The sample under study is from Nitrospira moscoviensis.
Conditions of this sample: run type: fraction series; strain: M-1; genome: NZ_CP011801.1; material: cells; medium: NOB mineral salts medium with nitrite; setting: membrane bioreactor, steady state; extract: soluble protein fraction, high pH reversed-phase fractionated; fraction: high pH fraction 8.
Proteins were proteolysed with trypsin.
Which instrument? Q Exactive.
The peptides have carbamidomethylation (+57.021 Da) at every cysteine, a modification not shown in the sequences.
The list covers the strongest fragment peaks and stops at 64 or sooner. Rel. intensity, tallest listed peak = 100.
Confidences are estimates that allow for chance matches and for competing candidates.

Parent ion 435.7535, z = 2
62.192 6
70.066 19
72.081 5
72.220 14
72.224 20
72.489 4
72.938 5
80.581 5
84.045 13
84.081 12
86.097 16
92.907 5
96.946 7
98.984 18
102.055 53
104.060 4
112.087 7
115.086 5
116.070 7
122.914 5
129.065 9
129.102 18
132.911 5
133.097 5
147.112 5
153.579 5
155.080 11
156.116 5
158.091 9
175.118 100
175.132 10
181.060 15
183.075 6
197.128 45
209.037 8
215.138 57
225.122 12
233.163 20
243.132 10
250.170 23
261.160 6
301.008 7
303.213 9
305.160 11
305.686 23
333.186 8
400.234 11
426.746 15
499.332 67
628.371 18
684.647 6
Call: EIEPVKR
Conf.: 85%
Formula: C38H67N11O12; Mass error: -5.3 ppm; Matched intensity: 65%; Cleavages seen: 4 of 6; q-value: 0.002; Taxon: Nitrospira moscoviensis; Neutral mass: 869.492 Da; Residues whose order the peaks leave open: E1-I2, P4-V5
Fragment assignments:
62.192 6 <unassigned>
70.066 19 <imm(P)>
72.081 5 <imm(V)>
72.220 14 <unassigned>
72.224 20 <unassigned>
72.489 4 <unassigned>
72.938 5 <unassigned>
80.581 5 <unassigned>
84.045 13 <imm(E-H2O)>
84.081 12 <imm(K-NH3)>
86.097 16 <imm(L/I)>
92.907 5 <unassigned>
96.946 7 <unassigned>
98.984 18 <unassigned>
102.055 53 <a1>
104.060 4 <unassigned>
112.087 7 <imm(R-NH3)>
115.086 5 <unassigned>
116.070 7 <unassigned>
122.914 5 <unassigned>
129.065 9 <unassigned>
129.102 18 <unassigned>
132.911 5 <unassigned>
133.097 5 <unassigned>
147.112 5 <unassigned>
153.579 5 <unassigned>
155.080 11 <unassigned>
156.116 5 <unassigned>
158.091 9 <y1-NH3>
175.118 100 <y1>
175.132 10 <unassigned>
181.060 15 <unassigned>
183.075 6 <unassigned>
197.128 45 <int PV>
209.037 8 <unassigned>
215.138 57 <a2>
225.122 12 <b2-H2O>
233.163 20 <unassigned>
243.132 10 <b2>
250.170 23 <y4²⁺>
261.160 6 <unassigned>
301.008 7 <unassigned>
303.213 9 <y2>
305.160 11 <unassigned>
305.686 23 <y5-H2O²⁺>
333.186 8 <unassigned>
400.234 11 <unassigned>
426.746 15 <precursor-H2O²⁺>
499.332 67 <y4>
628.371 18 <y5>
684.647 6 <unassigned>